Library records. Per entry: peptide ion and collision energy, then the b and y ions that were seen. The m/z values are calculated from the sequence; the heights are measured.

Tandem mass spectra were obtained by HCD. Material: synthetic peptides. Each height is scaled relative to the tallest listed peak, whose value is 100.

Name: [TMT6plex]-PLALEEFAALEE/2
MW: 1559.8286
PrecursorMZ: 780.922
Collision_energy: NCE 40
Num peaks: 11
148.060 5 y1+
277.103 2 y2+
390.187 1 y3+
440.307 14 b2+
511.344 38 b3+
624.428 39 b4+
753.471 45 b5+
882.513 100 b6+
1029.582 20 b7+
1100.619 15 b8+
1171.656 5 b9+

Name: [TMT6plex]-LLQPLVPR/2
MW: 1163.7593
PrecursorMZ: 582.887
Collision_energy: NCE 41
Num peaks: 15
175.119 19 y1+
272.172 36 y2+
291.192 1 y5++
343.254 41 b1+
355.221 2 y6++
371.240 6 y3+
456.338 43 b2+
484.324 2 y4+
581.377 34 y5+
584.397 100 b3+
681.450 7 b4+
709.436 10 y6+
794.534 29 b5+
822.520 27 y7+
893.602 7 b6+

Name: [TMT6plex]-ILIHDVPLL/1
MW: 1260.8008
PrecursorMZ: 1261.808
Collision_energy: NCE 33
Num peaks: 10
342.239 2 y3+
343.254 12 b1+
456.338 32 b2+
569.422 37 b3+
693.393 4 y6+
706.481 12 b4+
821.508 100 b5+
920.577 43 b6+
1017.629 3 b7+
1130.714 4 b8+

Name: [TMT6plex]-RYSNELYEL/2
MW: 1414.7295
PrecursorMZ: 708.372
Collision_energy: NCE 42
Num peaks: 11
132.102 9 y1+
375.708 13 b4++
386.271 6 b1+
440.230 100 b5++
496.772 24 b6++
578.303 6 b7++
636.367 2 b3+
642.825 2 b8++
750.410 8 b4+
879.452 34 b5+
992.536 8 b6+

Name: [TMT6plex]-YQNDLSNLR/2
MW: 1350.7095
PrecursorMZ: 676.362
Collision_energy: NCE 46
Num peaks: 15
175.119 88 y1+
288.203 15 y2+
393.234 50 b1+
402.246 6 y3+
489.278 11 y4+
521.292 37 b2+
602.362 44 y5+
635.335 20 b3+
717.389 4 y6+
750.362 100 b4+
831.432 3 y7+
863.446 8 b5+
950.478 3 b6+
959.490 4 y8+
1064.521 2 b7+

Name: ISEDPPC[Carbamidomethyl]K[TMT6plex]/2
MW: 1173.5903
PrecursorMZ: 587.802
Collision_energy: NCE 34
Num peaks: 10
201.123 9 b2+
365.710 100 y4++
376.276 14 y1+
423.223 1 y5++
445.193 4 b4+
536.306 18 y2+
633.359 57 y3+
730.412 57 y4+
845.439 2 y5+
1061.513 1 y7+

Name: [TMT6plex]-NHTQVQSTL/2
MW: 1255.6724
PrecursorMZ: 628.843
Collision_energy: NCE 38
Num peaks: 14
132.102 5 y1+
233.150 13 y2+
320.182 3 y3+
344.213 11 b1+
355.693 100 b4++
405.227 49 b5++
448.240 2 y4+
469.256 25 b6++
481.272 26 b2+
512.772 7 b7++
582.320 29 b3+
710.378 41 b4+
809.447 27 b5+
937.505 8 b6+